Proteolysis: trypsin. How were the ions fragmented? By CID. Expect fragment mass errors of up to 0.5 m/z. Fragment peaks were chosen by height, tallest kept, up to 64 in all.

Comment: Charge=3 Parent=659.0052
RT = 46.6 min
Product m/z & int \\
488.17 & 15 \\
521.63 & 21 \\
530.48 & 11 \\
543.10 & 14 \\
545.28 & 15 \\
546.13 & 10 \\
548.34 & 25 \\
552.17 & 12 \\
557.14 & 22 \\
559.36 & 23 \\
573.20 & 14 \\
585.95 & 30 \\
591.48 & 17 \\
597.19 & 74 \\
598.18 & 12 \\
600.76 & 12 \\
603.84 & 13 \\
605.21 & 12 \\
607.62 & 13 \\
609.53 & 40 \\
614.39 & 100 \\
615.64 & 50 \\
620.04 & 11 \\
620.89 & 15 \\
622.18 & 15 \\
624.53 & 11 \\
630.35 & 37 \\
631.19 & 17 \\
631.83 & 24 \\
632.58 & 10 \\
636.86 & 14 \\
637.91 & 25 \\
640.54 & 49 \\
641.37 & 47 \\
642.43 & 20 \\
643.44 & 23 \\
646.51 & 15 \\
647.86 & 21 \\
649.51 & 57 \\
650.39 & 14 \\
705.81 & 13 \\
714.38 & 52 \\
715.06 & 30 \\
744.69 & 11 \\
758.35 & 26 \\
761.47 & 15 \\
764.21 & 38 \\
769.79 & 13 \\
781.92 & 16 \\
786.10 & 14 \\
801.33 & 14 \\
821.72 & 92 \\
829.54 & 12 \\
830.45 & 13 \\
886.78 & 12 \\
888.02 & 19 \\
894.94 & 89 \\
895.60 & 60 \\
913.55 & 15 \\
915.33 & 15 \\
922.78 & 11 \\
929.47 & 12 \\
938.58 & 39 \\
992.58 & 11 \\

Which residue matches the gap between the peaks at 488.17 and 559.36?
gap=71.19; residue=alanine (A); residue mass=71.04

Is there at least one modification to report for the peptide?
No, there is none to report.

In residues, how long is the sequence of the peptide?
A total of 19 residues.

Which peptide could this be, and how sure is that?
{"VSFDVEQGARGAQAANVQK": "99%"}

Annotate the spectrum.
488.17 is y4, 559.36 is y5 +A, 630.35 is y6 +A, 758.35 is y7 +Q, 829.54 is y8 +A, 585.95 is y12++, 714.38 is y14++ +EQ, 764.21 is y15++ +V, 821.72 is y16++ +D, 894.94 is y17++ +F, 597.19 is y17+++, 938.58 is y18++ +S, 545.28 is b10++, 609.53 is b12++ +GA, 744.69 is b15++ +QAA, 801.33 is b16++ +N, 631.19 is y6 isotope